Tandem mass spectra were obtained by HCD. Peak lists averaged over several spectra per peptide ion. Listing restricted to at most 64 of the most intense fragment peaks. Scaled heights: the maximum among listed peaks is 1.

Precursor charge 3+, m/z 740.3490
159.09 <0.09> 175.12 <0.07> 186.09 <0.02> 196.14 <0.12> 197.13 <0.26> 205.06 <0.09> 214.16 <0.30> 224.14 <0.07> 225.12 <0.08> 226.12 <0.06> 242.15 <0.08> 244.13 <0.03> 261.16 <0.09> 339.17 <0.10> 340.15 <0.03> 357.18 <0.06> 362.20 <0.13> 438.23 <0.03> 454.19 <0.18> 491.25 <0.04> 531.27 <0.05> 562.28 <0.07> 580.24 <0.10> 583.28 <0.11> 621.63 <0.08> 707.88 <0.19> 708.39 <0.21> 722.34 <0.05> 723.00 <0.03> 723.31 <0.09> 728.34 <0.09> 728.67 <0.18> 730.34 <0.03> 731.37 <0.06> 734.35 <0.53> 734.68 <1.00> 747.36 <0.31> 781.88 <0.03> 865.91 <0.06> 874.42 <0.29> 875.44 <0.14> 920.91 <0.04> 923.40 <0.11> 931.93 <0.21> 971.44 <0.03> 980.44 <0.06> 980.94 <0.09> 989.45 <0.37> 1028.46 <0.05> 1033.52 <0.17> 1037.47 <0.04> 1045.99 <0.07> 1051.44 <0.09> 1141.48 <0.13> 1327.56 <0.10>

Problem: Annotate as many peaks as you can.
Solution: y2 at 261.16 | y3 at 362.20 | y4 at 491.25 | y5 at 562.28 | y7 at 747.36 | y8 2+ at 438.23 | y9 2+ at 531.27 | y13 2+ at 781.88 | y15 2+ at 874.42 | y16 2+ at 931.93 | y16 3+ at 621.63 | y17 2+ at 989.45 | y18 2+ at 1045.99 | b2 at 242.15 | b3 at 357.18 | y2-NH3 at 244.13 | y7-NH3 at 730.34 | y15-NH3 2+ at 865.91 | y17-H2O 2+ at 980.44 | y17-NH3 2+ at 980.94 | y18-NH3 2+ at 1037.47 | b2-H2O at 224.14 | b2-NH3 at 225.12 | b3-H2O at 339.17 | b3-NH3 at 340.15 | b4-H2O at 454.19 | b10-NH3 at 1141.48 | b11-NH3 at 1327.56 | b16-NH3 2+ at 920.91 | b17-NH3 2+ at 971.44 | b18-NH3 2+ at 1028.46 | a2 at 214.16 | precursor-H2O 3+ at 734.35 | precursor-NH3 3+ at 734.68 | int(GQ) at 186.09 | Imm-W at 159.09

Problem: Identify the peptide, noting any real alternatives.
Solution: QLDN(+0.98)GQSREEWKGQAETNK
Match confidence: 0.99